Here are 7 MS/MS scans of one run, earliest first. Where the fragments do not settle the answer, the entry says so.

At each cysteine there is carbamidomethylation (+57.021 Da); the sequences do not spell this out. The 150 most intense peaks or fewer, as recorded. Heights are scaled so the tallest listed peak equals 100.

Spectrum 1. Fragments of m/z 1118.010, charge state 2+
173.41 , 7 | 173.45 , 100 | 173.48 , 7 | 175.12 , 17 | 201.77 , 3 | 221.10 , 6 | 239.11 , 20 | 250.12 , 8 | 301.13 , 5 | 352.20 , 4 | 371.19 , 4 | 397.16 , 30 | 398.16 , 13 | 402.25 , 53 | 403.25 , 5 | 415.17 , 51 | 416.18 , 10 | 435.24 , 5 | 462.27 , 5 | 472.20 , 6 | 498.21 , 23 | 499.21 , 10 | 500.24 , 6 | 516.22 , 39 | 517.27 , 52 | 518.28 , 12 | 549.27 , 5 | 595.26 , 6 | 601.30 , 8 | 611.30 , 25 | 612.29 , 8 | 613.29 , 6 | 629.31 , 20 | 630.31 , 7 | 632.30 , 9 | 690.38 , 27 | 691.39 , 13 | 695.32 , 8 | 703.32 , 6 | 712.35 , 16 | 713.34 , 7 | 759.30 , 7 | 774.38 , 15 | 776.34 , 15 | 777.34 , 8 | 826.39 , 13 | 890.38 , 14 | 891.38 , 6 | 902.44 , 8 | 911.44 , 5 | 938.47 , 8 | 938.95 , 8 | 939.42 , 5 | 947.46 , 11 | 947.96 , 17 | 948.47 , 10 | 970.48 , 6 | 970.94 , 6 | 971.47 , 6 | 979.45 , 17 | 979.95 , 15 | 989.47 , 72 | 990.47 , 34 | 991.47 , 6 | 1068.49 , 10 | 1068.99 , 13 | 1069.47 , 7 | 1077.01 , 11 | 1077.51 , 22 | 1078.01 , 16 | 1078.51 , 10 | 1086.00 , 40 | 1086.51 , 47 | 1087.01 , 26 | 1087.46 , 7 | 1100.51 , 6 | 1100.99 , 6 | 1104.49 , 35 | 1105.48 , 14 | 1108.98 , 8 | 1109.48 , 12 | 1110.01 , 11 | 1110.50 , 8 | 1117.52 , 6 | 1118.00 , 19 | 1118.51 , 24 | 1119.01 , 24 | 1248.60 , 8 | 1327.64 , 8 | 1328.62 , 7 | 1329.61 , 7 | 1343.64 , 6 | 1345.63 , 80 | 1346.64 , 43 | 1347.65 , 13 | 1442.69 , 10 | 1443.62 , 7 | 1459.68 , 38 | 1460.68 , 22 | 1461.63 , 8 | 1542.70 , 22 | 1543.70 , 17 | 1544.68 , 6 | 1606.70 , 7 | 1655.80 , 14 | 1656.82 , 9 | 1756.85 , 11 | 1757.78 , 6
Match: NYHTLM[Oxidation]NP[Oxidation]KDSQAADDQVR
Match probability: 30%
Peak labels: 175.12 y1, 402.25 y3, 517.27 y4, 632.30 y5, 774.38 y7, 902.44 y8, 989.47 y9, 1104.49 y10, 1345.63 y12, 1459.68 y13, 1606.70 y14, 979.45 y17++, 415.17 b3, 516.22 b4, 629.31 b5, 776.34 b6, 890.38 b7, 1461.63 b12, 500.24 y4-NH3, 971.47 y9-H2O, 1087.46 y10-NH3, 1327.64 y12-H2O, 1328.62 y12-NH3, 1655.80 y15-CH4SO, 1756.85 y16-CH4SO, 947.46 y17-CH4SO++, 970.94 y17-NH3++, 397.16 b3-H2O, 498.21 b4-H2O, 611.30 b5-H2O, 612.29 b5-NH3, 759.30 b6-NH3, 1443.62 b12-H2O, 250.12 a2, 1086.00 precursor-CH4SO++, 1108.98 precursor-H2O++, 1118.00 precursor++, 221.10 int. HT-H2O, 239.11 int. HT, 301.13 int. YH, 403.25 y3 M+1, 416.18 b3 M+1, 499.21 b4-H2O M+1, 518.28 y4 M+1, 613.29 b5-NH3 M+1, 630.31 b5 M+1, 777.34 b6 M+1, 891.38 b7 M+1, 947.96 y17-CH4SO++ M+1, 979.95 y17++ M+1, 990.47 y9 M+1, 991.47 y9 M+2, 1086.51 precursor-CH4SO++ M+1, 1087.01 precursor-CH4SO++ M+2, 1105.48 y10 M+1, 1109.48 precursor-H2O++ M+1, 1118.51 precursor++ M+1, 1119.01 precursor++ M+2, 1329.61 y12-NH3 M+1, 1346.64 y12 M+1, 1347.65 y12 M+2, 1460.68 y13 M+1, 1656.82 y15-CH4SO M+1

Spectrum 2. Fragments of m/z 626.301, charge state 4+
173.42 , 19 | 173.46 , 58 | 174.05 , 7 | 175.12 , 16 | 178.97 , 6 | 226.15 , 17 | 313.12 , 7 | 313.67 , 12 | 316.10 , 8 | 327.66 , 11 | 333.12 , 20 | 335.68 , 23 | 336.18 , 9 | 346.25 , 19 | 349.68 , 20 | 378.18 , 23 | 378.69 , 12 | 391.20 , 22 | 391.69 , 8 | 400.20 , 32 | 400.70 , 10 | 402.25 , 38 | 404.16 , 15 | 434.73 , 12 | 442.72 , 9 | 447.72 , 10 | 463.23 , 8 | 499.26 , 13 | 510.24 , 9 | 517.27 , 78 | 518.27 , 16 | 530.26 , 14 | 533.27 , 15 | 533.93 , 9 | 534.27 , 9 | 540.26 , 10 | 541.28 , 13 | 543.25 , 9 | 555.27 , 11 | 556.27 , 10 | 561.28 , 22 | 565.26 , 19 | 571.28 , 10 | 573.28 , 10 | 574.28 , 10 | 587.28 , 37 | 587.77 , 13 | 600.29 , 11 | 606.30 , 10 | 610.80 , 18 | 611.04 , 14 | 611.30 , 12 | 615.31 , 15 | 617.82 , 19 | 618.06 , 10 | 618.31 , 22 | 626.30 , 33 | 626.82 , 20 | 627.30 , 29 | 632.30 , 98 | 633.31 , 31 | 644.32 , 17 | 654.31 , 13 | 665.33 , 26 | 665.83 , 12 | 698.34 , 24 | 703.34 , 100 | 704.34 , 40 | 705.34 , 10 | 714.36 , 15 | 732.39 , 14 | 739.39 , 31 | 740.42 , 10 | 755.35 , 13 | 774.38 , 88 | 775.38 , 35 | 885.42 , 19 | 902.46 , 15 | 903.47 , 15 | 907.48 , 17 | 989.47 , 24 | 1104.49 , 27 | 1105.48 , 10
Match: [Delta:H(2)C(2)]-TRNYHTLM[Oxidation]NPKDSQAADDQVR
Match probability: 75%
Peak labels: 175.12 y1, 402.25 y3, 517.27 y4, 632.30 y5, 703.34 y6, 774.38 y7, 989.47 y9, 1104.49 y10, 665.33 y12++, 561.28 b4, 698.34 b5, 349.68 b5++, 400.20 b6++, 530.26 b8++, 587.28 b9++, 885.42 y8-NH3, 442.72 y8-H2O++, 391.20 b6-H2O++, 391.69 b6-NH3++, 626.30 precursor++++, 226.15 int. PK, 556.27 int. PKDSQ, 571.28 int. RNYH, 518.27 y4 M+1, 633.31 y5 M+1, 665.83 y12++ M+1, 704.34 y6 M+1, 705.34 y6 M+2, 775.38 y7 M+1

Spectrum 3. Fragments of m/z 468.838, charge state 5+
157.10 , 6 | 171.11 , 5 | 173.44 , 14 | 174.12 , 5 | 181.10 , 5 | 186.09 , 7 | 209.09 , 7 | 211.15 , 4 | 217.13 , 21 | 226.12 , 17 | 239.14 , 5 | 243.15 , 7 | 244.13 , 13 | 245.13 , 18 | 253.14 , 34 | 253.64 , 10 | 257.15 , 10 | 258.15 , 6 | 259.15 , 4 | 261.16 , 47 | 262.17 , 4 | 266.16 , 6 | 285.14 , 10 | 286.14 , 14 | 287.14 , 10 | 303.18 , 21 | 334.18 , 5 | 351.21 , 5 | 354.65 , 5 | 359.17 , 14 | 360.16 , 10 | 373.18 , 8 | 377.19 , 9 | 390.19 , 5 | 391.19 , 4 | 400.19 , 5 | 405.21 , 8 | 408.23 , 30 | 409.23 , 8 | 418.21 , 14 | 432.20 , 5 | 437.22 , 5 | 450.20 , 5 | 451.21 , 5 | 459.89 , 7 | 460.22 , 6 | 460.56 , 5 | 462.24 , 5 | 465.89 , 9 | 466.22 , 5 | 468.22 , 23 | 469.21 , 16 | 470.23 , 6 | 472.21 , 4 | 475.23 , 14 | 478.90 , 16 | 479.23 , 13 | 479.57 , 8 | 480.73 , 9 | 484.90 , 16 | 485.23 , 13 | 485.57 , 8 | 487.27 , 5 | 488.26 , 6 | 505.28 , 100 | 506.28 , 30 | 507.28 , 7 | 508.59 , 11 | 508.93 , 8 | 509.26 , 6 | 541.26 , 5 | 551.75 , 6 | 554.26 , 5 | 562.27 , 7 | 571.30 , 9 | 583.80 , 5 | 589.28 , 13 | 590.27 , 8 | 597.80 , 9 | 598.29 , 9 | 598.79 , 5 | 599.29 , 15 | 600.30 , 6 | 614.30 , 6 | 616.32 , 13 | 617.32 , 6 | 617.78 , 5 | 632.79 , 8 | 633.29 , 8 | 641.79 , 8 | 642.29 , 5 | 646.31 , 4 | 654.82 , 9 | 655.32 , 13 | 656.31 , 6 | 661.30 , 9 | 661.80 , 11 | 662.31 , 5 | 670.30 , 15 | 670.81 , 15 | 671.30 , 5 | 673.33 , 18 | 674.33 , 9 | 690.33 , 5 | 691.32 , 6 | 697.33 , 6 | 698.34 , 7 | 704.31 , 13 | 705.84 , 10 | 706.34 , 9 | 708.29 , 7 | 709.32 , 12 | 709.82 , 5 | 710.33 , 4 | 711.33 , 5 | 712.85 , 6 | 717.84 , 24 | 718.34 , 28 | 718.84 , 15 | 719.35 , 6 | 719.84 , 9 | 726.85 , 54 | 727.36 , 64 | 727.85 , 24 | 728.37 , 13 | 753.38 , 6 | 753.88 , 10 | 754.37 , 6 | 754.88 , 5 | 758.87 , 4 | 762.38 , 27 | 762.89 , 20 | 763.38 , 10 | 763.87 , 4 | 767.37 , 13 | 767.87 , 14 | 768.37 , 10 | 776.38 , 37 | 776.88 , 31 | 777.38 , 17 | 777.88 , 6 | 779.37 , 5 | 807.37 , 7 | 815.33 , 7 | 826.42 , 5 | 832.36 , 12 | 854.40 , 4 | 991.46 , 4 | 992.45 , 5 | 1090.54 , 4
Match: LGYQHKW[Oxidation]AGHNSGVVGQPFNK
Match probability: 65%
Other candidates: LGYQHKWAGH[Oxidation]NSGVVGQPFNK - 5%
Peak labels, assuming the first: 261.16 y2, 408.23 y3, 505.28 y4, 253.14 y4++, 171.11 b2, 334.18 b3, 462.24 b4, 599.29 b5, 597.80 b10++, 654.82 b11++, 698.34 b12++, 465.89 b12+++, 726.85 b13++, 484.90 b13+++, 776.38 b14++, 243.15 y2-H2O, 244.13 y2-NH3, 487.27 y4-H2O, 488.26 y4-NH3, 616.32 y5-NH3, 673.33 y6-NH3, 589.28 b10-NH3++, 646.31 b11-NH3++, 717.84 b13-H2O++, 718.34 b13-NH3++, 767.37 b14-H2O++, 767.87 b14-NH3++, 571.30 a5, 157.10 int. GV, 186.09 int. GQ, 217.13 int. PF-CO, 226.12 int. QP, 245.13 int. PF, 266.16 int. HK, 359.17 int. PFN, 253.64 y4++ M+1, 409.23 y3 M+1, 466.22 b12+++ M+1, 485.23 b13+++ M+1, 485.57 b13+++ M+2, 506.28 y4 M+1, 507.28 y4 M+2, 598.29 b10++ M+1, 600.30 b5 M+1, 617.32 y5-NH3 M+1, 655.32 b11++ M+1, 674.33 y6-NH3 M+1, 718.84 b13-NH3++ M+1, 768.37 b14-NH3++ M+1, 776.88 b14++ M+1, 777.38 b14++ M+2, 777.88 b14++ M+3

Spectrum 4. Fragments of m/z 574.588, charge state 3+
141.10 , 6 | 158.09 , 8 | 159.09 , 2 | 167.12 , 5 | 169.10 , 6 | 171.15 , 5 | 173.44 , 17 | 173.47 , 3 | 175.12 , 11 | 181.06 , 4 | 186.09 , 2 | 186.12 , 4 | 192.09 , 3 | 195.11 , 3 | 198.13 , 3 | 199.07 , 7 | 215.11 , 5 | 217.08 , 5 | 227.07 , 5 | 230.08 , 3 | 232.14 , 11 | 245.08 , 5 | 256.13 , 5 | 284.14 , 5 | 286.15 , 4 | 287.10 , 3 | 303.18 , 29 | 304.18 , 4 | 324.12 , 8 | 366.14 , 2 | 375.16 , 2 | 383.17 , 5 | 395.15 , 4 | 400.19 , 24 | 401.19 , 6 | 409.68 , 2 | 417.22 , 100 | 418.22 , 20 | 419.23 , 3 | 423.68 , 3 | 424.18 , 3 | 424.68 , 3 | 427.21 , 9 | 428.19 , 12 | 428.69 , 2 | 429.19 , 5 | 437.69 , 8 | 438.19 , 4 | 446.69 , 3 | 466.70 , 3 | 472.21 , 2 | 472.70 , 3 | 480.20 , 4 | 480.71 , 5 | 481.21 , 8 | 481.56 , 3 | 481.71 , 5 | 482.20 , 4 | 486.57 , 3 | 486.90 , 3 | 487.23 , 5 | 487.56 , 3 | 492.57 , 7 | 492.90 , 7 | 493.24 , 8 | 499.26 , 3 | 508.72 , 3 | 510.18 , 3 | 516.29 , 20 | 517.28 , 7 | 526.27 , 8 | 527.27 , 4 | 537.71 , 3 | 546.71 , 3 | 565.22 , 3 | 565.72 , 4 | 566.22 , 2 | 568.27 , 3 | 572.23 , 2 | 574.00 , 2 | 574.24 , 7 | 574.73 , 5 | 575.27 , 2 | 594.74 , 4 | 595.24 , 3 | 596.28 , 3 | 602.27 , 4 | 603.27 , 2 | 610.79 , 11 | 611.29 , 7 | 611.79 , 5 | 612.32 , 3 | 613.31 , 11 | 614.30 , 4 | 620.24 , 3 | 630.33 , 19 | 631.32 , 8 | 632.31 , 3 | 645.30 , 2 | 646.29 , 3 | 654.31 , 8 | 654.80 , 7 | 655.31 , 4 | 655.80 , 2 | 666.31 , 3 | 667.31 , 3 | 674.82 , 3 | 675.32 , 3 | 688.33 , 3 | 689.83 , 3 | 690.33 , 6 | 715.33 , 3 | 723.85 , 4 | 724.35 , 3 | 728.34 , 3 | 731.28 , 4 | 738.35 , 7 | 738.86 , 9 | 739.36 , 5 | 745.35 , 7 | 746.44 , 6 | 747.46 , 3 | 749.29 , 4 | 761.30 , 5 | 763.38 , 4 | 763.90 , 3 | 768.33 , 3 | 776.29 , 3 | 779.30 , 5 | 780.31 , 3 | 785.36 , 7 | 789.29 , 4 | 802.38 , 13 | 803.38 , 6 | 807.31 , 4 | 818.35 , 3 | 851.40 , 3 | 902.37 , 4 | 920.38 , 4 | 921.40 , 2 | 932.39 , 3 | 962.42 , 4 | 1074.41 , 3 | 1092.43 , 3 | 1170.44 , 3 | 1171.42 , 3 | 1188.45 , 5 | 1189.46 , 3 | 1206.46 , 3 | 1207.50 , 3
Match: no peptide assigned

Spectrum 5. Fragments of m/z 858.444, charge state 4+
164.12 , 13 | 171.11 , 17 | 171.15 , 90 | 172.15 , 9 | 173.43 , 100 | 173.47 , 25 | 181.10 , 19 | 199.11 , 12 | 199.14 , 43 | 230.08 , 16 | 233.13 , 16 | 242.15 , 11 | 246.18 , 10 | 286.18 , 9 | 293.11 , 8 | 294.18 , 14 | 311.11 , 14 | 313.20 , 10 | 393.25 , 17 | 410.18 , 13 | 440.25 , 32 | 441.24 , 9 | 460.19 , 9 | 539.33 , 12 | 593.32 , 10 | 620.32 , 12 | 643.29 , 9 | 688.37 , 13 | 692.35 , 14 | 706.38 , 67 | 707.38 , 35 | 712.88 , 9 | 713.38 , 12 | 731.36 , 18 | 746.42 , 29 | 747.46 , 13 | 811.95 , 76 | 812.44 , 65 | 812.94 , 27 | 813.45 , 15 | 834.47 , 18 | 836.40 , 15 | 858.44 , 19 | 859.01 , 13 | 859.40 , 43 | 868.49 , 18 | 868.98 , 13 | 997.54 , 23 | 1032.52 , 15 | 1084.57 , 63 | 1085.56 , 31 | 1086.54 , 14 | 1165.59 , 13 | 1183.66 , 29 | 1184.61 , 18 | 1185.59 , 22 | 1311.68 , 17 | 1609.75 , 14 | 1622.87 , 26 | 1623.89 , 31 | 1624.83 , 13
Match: VVGPKDHNKYEVYM[Oxidation]LPTFQVAYKPTDFVK isolated at M+1
Match probability: 65%
Other candidates: VVGPKDHN[Deamidated]KYEVYM[Oxidation]LPTFQVAYKPTDFVK - 20%
Peak labels, assuming the first: 246.18 y2, 393.25 y3, 706.38 y6, 834.47 y7, 997.54 y8, 1032.52 y17++, 199.14 b2, 688.37 y6-H2O, 712.88 y12-H2O++, 713.38 y12-NH3++, 1622.87 y14-H2O, 171.15 a2, 410.18 int. VYM[Oxidation], 172.15 a2 M+1, 707.38 y6 M+1, 1623.89 y14-H2O M+1

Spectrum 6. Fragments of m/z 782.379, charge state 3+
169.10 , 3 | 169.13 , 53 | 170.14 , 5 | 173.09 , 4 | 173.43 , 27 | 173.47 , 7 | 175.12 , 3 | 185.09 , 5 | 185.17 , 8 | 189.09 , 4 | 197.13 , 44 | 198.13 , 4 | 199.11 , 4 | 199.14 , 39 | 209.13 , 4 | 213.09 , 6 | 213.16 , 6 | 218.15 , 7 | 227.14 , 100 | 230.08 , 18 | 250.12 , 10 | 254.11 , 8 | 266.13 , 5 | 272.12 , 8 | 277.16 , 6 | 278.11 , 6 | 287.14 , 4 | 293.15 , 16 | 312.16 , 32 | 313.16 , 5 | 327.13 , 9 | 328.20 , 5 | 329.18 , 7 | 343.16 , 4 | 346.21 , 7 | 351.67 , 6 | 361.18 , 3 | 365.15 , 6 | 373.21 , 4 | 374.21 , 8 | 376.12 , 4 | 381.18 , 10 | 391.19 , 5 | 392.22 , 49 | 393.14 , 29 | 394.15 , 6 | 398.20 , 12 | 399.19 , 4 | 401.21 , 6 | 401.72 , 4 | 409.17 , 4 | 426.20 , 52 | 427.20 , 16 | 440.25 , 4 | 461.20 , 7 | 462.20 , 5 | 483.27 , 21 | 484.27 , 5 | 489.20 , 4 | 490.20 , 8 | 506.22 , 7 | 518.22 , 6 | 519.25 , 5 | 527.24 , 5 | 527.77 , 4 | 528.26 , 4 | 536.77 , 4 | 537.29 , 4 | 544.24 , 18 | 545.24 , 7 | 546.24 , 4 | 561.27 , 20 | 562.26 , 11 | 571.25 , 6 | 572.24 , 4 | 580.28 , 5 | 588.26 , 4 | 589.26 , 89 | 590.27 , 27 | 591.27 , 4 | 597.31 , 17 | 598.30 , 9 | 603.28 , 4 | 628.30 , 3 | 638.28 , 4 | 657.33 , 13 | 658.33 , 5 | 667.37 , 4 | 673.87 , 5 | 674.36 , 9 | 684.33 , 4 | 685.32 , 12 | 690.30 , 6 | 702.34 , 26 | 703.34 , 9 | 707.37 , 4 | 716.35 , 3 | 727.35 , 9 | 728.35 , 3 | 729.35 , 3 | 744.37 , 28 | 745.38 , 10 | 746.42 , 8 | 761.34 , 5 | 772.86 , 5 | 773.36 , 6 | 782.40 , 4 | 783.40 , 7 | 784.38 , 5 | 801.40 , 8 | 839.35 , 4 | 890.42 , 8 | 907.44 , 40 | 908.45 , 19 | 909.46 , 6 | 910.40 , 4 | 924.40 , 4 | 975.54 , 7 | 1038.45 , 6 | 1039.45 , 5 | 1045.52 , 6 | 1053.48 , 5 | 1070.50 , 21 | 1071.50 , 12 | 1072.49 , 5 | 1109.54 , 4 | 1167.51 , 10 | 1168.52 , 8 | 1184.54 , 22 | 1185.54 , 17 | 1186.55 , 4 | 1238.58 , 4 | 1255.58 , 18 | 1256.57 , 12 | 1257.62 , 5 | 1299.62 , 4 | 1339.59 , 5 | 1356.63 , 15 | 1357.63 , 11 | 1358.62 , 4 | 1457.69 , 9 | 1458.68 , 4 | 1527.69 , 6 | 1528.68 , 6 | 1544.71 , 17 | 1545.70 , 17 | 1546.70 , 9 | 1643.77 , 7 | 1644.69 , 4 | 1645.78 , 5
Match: [Delta:H(2)C(2)]-VADNYLVSTTANYYFNHQAK
Match probability: 85%
Peak labels: 218.15 y2, 346.21 y3, 483.27 y4, 597.31 y5, 744.37 y6, 907.44 y7, 1070.50 y8, 1184.54 y9, 1255.58 y10, 628.30 y10++, 1356.63 y11, 1457.69 y12, 1544.71 y13, 772.86 y13++, 1643.77 y14, 197.13 b2, 312.16 b3, 426.20 b4, 589.26 b5, 702.34 b6, 801.40 b7, 328.20 y3-H2O, 329.18 y3-NH3, 580.28 y5-NH3, 727.35 y6-NH3, 890.42 y7-NH3, 1053.48 y8-NH3, 527.24 y8-NH3++, 1167.51 y9-NH3, 1238.58 y10-NH3, 1339.59 y11-NH3, 1527.69 y13-NH3, 409.17 b4-NH3, 571.25 b5-H2O, 572.24 b5-NH3, 684.33 b6-H2O, 685.32 b6-NH3, 784.38 b7-NH3, 1257.62 b12-H2O, 169.13 a2, 398.20 a4, 561.27 a5, 173.09 int. TA, 185.17 int. LV-CO, 189.09 int. ST, 213.16 int. LV, 230.08 int. DN, 250.12 int. NY-CO, 266.13 int. HQ, 277.16 int. YL, 278.11 int. NY, 393.14 int. DNY, 506.22 int. DNYL, 170.14 a2 M+1, 198.13 b2 M+1, 313.16 b3 M+1, 394.15 int. DNY M+1, 590.27 b5 M+1, 591.27 b5 M+2, 703.34 b6 M+1, 728.35 y6-NH3 M+1, 729.35 y6-NH3 M+2, 745.38 y6 M+1, 773.36 y13++ M+1, 908.45 y7 M+1, 1071.50 y8 M+1, 1072.49 y8 M+2, 1168.52 y9-NH3 M+1, 1185.54 y9 M+1, 1186.55 y9 M+2, 1256.57 y10 M+1, 1357.63 y11 M+1, 1528.68 y13-NH3 M+1, 1545.70 y13 M+1, 1546.70 y13 M+2

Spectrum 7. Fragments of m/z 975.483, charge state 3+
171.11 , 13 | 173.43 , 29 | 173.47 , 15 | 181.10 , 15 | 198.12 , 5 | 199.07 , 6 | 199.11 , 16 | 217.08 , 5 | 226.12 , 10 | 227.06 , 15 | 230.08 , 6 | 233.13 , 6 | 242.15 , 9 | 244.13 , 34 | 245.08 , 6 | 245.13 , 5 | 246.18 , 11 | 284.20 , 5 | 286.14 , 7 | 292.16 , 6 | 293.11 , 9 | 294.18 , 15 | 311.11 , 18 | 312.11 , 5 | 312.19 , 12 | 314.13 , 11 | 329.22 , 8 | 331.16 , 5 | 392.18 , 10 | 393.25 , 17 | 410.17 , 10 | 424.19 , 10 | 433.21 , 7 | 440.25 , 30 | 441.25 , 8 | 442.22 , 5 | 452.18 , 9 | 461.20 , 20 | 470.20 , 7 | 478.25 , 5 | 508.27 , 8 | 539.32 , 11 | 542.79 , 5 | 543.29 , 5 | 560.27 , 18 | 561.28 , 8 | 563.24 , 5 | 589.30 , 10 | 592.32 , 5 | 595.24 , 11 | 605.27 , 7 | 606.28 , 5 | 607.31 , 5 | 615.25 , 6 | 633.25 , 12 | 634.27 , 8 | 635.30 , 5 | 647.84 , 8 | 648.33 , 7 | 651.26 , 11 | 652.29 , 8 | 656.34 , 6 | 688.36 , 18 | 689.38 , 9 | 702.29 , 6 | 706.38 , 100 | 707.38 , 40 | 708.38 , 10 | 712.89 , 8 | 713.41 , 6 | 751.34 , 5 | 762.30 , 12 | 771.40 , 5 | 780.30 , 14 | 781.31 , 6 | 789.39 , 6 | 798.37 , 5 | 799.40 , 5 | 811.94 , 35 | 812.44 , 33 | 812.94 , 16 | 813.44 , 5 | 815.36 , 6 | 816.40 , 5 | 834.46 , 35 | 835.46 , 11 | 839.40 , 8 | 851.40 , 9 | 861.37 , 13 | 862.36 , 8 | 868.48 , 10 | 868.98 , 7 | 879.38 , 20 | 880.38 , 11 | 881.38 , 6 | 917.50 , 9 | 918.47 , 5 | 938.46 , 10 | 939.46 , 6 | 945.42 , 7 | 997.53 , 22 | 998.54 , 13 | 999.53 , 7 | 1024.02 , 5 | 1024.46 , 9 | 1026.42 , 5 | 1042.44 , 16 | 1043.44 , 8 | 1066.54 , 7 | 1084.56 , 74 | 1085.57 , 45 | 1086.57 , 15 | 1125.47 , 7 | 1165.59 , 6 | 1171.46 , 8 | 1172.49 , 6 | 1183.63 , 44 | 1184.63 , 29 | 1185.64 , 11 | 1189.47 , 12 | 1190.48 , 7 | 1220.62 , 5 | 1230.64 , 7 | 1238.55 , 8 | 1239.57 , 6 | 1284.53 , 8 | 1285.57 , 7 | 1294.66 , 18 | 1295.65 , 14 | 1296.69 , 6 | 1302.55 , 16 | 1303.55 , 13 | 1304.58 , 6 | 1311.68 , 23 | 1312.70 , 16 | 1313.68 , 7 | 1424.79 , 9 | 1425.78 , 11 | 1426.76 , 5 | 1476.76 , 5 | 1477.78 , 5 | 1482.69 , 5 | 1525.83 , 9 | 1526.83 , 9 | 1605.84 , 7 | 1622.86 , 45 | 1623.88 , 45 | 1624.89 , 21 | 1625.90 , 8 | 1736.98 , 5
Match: [Carbamyl]-DSNKYEVYM[Oxidation]LPTLQVSYKPTDFVK
Match probability: 80%
Peak labels: 246.18 y2, 393.25 y3, 508.27 y4, 706.38 y6, 834.46 y7, 997.53 y8, 1084.56 y9, 542.79 y9++, 1183.63 y10, 592.32 y10++, 1311.68 y11, 656.34 y11++, 1424.79 y12, 712.89 y12++, 1525.83 y13, 1622.86 y14, 811.94 y14++, 868.48 y15++, 651.26 b5, 780.30 b6, 879.38 b7, 1042.44 b8, 1189.47 b9, 595.24 b9++, 1302.55 b10, 688.36 y6-H2O, 1066.54 y9-H2O, 1294.66 y11-NH3, 647.84 y11-NH3++, 1605.84 y14-NH3, 470.20 b4-H2O, 633.25 b5-H2O, 762.30 b6-H2O, 861.37 b7-H2O, 1125.47 b9-CH4SO, 1171.46 b9-H2O, 1284.53 b10-H2O, 798.37 b13-H2O++, 171.11 int. PT-CO, 181.10 int. PT-H2O, 199.07 int. TD-H2O, 199.11 int. PT, 217.08 int. TD, 242.15 int. LQ, 292.16 int. KY, 294.18 int. LPT-H2O, 311.11 int. YM[Oxidation], 312.19 int. LPT, 314.13 int. PTD, 392.18 int. YEV, 410.17 int. VYM[Oxidation], 440.25 int. PTLQ, 461.20 int. PTDF, 539.32 int. PTLQV, 312.11 int. YM[Oxidation] M+1, 441.25 int. PTLQ M+1, 543.29 y9++ M+1, 648.33 y11-NH3++ M+1, 707.38 y6 M+1, 708.38 y6 M+2, 781.31 b6 M+1, 812.44 y14++ M+1, 812.94 y14++ M+2, 835.46 y7 M+1, 868.98 y15++ M+1, 880.38 b7 M+1, 881.38 b7 M+2, 998.54 y8 M+1, 999.53 y8 M+2, 1043.44 b8 M+1, 1085.57 y9 M+1, 1086.57 y9 M+2, 1184.63 y10 M+1, 1185.64 y10 M+2, 1190.48 b9 M+1, 1303.55 b10 M+1, 1425.78 y12 M+1, 1526.83 y13 M+1, 1623.88 y14 M+1, 1624.89 y14 M+2, 1625.90 y14 M+3

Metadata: The sample under study is from Fusobacterium nucleatum subsp. nucleatum ATCC 23726. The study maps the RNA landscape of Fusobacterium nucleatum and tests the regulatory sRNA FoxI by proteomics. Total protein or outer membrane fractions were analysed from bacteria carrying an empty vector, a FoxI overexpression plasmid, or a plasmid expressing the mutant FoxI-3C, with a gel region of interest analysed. The sample: strain: ATCC 23726. Proteolysis was carried out with trypsin. Peptides were fragmented with HCD and the spectra were recorded on Orbitrap Fusion.